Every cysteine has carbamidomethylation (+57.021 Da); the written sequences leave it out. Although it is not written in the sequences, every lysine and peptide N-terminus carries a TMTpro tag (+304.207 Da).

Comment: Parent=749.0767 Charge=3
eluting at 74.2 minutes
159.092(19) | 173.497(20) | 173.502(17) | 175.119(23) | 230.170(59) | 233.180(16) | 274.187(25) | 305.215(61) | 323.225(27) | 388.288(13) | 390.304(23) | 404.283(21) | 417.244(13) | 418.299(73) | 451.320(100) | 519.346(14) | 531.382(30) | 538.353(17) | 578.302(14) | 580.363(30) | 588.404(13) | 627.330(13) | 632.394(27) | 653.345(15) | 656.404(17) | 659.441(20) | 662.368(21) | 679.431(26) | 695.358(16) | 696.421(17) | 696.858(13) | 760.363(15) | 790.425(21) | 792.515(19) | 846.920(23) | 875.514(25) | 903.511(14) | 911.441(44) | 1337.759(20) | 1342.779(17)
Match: VLDHAM(+15.99)EAEHLVEK, probable
Modifications: oxidation on M6
Chemical formula: C86[13C]14H163N21[15N]4O30S
Explained intensity: 28%
Observed mass: 2244.208 Da
Identified fragments: y1 +K (451.320) | y2 +E (580.363) | y3 +V (679.431) | y4 +L (792.515) | b1 +V (404.283) | b3 +LD (632.394) | cleaved tag (305.215)

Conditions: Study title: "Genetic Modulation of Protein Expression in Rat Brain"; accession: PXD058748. Species sampled: Rattus norvegicus. Proteins were cut into peptides with trypsin. Measured on Orbitrap Fusion (HCD).